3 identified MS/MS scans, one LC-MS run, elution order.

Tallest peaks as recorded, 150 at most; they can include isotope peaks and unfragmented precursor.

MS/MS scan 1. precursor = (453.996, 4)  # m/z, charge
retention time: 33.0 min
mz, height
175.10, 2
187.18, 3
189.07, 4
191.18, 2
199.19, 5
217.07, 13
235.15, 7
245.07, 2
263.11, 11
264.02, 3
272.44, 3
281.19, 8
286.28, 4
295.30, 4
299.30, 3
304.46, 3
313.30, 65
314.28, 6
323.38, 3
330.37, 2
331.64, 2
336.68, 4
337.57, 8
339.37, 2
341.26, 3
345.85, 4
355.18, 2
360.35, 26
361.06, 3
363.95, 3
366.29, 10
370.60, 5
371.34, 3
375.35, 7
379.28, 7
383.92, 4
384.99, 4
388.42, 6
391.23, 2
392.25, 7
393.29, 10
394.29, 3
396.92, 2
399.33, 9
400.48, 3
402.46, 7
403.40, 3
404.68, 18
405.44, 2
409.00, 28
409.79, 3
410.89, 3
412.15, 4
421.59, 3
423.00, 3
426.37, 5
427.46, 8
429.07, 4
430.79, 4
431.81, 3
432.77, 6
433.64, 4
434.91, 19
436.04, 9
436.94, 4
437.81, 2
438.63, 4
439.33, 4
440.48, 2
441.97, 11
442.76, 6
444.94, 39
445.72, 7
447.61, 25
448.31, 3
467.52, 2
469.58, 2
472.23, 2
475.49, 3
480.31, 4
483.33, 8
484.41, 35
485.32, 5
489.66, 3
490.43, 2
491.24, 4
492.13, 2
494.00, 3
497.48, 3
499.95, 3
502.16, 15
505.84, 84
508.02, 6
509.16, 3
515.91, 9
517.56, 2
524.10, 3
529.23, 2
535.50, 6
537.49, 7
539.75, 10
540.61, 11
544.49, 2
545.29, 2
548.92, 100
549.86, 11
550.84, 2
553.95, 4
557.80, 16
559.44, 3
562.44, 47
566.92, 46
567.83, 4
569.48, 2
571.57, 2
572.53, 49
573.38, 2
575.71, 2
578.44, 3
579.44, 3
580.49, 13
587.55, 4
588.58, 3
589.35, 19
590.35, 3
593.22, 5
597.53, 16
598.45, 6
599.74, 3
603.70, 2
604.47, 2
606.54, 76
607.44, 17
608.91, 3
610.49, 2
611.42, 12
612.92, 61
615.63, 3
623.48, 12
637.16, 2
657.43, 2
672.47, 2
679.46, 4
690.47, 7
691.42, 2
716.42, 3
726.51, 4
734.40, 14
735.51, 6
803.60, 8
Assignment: YKPTVTIVNAENAAHGK (99%)
Calculated mass: 1811.9530 Da; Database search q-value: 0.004; Measured neutral mass: 1811.955 Da; Order taken from the database: Y1-V5, V8-N9, A10-E11, N12-K17
Peak identities: 505.84 y(10)^2+ | 612.92 y(12)^2+ | 562.44 y(11)^2+ | 409.00 y(12)^3+ | 589.35 b(5) | 597.53 y(6) | 399.33 y(8)^2+ | 598.45 y(6) isotope | 590.35 b(5) isotope

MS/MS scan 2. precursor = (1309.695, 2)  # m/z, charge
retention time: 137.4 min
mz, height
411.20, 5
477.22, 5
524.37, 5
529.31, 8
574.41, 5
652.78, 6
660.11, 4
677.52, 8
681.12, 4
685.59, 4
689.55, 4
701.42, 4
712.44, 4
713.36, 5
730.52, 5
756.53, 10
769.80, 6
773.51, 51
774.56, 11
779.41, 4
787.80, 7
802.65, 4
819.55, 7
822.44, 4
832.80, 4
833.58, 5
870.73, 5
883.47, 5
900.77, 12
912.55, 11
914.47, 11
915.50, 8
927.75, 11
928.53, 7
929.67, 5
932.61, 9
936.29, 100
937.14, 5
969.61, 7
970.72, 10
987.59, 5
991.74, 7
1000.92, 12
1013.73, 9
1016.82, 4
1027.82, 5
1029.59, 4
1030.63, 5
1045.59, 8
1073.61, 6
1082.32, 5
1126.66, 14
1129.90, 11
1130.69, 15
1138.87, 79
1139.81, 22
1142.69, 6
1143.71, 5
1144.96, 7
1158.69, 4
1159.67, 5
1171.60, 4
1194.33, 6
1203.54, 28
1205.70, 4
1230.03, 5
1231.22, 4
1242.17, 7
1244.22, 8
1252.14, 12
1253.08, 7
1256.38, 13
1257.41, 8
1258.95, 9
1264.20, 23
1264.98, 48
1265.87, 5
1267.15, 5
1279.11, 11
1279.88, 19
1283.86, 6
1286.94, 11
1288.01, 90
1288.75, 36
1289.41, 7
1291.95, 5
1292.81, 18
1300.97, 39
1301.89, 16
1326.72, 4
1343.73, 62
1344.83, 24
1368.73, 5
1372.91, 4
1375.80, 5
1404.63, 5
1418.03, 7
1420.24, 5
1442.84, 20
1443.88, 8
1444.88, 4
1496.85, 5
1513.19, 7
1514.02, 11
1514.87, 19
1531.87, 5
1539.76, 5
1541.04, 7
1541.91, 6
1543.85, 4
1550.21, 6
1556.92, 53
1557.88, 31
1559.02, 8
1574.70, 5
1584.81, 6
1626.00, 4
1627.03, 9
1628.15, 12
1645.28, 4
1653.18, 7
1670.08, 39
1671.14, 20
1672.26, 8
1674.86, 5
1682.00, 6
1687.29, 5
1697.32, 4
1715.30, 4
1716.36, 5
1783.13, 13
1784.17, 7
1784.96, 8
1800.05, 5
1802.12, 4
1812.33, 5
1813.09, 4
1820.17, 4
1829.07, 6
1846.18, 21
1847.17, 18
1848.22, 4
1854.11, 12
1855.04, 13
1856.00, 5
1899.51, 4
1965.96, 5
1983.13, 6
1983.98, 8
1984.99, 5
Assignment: VNELYEALLNVGC(cam)ITRPFPTGVR (99%)
Calculated mass: 2617.3686 Da; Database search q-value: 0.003; Measured neutral mass: 2617.375 Da; Order taken from the database: V1-N2, L4-Y5, V11-I14, T15-R16, P17-F18, P19-R23
Peak identities: 936.29 y(17)^2+ | 1138.87 y(20)^2+ | 1343.73 y(12)-NH3 | 773.51 y(7) | 1300.97 precursor-H2O^2+ | 1203.54 y(21)^2+ | 1344.83 y(12)-NH3 isotope | 1846.18 b(16) | 1442.84 y(13)-NH3 | 1847.17 b(16) isotope | 1126.66 y(10)-NH3 | 1855.04 y(17)-NH3 isotope | 900.77 y(16)^2+ | 1854.11 y(17)-NH3 | 1000.92 y(18)^2+ | 912.55 y(8)-NH3 | 914.47 b(8)-H2O | 774.56 y(7) isotope | 756.53 y(7)-NH3 | 932.61 b(8) | 1443.88 y(13)-NH3 isotope | 529.31 y(5) | 1983.98 y(18)-NH3 isotope | 1045.59 b(9) | 819.55 b(7) | 1983.13 y(18)-NH3 | 1142.69 b(10)-NH3 | 1800.05 y(16) | 1159.67 b(10) | 1030.63 y(9)

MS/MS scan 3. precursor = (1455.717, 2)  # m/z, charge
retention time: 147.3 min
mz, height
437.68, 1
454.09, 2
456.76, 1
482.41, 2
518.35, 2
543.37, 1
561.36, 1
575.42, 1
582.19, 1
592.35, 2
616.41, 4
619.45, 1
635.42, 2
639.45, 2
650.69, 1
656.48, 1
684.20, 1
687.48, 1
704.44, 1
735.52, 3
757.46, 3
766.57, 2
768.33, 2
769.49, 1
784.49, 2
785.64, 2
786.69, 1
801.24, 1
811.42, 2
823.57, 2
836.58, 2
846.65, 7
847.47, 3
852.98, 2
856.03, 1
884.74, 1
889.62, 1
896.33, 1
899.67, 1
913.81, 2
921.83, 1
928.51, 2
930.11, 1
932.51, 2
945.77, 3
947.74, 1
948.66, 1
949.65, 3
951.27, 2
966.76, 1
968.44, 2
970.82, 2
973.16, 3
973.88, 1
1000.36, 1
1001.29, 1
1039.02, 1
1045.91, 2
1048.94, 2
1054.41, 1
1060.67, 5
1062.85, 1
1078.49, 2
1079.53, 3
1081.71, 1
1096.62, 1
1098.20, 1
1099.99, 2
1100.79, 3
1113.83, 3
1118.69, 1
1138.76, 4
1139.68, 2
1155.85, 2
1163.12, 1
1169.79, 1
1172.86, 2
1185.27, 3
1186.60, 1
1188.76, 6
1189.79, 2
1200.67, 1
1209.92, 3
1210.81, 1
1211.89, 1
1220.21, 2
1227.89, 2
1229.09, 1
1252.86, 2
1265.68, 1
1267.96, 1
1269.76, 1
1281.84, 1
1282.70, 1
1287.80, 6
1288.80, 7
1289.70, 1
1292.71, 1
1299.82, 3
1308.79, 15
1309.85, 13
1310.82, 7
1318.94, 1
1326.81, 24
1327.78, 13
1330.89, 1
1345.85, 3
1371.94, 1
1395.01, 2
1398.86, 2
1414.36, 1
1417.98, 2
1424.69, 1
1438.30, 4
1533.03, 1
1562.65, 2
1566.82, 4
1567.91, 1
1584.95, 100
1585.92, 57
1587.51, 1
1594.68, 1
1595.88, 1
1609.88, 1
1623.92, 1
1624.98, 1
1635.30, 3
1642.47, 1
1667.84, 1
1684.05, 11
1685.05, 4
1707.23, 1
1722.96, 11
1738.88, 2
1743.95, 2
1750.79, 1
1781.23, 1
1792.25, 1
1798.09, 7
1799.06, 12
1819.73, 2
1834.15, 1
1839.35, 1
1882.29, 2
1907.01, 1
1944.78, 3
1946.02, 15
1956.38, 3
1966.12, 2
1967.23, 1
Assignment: ELNDALFYFNVPAEVQDVTEGPSVTR (99%)
Calculated mass: 2909.4083 Da; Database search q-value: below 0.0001; Measured neutral mass: 2909.419 Da; Order taken from the database: E1-D4, A5-Y8, P12-E14, T19-E20, G21-R26
Peak identities: 1584.95 y(15) | 1585.92 y(15) isotope | 1326.81 b(11) | 1308.79 b(11)-H2O | 1327.78 b(11) isotope | 1684.05 y(16) | 1722.96 b(15) | 1798.09 y(17) | 846.65 y(8) | 1188.76 y(11) | 1287.80 y(12) | 1060.67 y(10) | 616.41 y(6) | 1685.05 y(16) isotope | 735.52 y(14)-H2O^2+ | 973.16 y(18)^2+ | 847.47 y(8) isotope | 1113.83 b(9) | 949.65 b(8)-NH3 | 945.77 y(9) | 785.64 b(7)-H2O | 1220.21 y(22)^2+ | 1189.79 y(11) isotope | 639.45 b(6)-NH3 | 786.69 b(7)-H2O isotope

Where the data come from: This one is from Staphylococcus aureus subsp. aureus str. Newman. Sample conditions: strain: Newman; material: cells; medium: chemically defined medium without methionine; treatment: methionine addition after methionine deprivation; dose: 10 mM methionine; time: 240 min after methionine addition; method: Orbitrap Elite, label-free. The proteins had been digested by trypsin. The peptide ions were fragmented by CID. MS2 resolution: low (0.5 m/z tolerance).